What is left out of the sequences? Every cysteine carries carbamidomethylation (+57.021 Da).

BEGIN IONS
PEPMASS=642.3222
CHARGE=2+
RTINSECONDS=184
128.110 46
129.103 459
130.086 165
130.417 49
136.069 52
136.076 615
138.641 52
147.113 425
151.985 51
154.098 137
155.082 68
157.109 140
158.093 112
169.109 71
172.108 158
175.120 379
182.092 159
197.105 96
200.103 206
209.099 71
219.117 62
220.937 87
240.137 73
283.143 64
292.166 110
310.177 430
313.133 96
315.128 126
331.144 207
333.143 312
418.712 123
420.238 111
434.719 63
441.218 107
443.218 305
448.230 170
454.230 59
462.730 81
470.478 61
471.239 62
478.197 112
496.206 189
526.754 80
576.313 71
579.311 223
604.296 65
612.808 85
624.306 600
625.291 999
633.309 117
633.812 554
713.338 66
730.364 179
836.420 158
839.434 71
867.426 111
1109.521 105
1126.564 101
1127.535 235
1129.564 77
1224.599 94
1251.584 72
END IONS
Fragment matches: 175.120 [y1], 836.420 [y8], 418.712 [y8++], 454.230 [y9++], 1127.535 [y11], 448.230 [b4], 730.364 [b7], 867.426 [b8], 462.730 [b9++], 526.754 [b10++], 1109.521 [b11], 157.109 [y1-H2O], 158.093 [y1-NH3], 197.105 [b2-NH3], 713.338 [b7-NH3], 420.238 [a4], 839.434 [a8], 633.309 [p-H2O++], 633.812 [p-NH3++], 283.143 [int. PGQ], 136.076 [Y immonium]
Rank 1: RGYAPGQHGQGR
How sure: very strong, 99%
PTMs: none
Formula: C53H82N22O16
Precursor error: +1.5 ppm
Bonds covered: 8 of 11
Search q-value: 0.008
Order not fixed by the main ion series: G2-Y3, P5-Q7

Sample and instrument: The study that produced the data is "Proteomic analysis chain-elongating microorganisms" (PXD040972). Sample conditions: organism: Clostridium kluyveri-dominated enrichment culture; material: cell pellet; medium: mineral medium. Digest: trypsin. For these measurements the instrument was Q Exactive and fragmentation was done by HCD.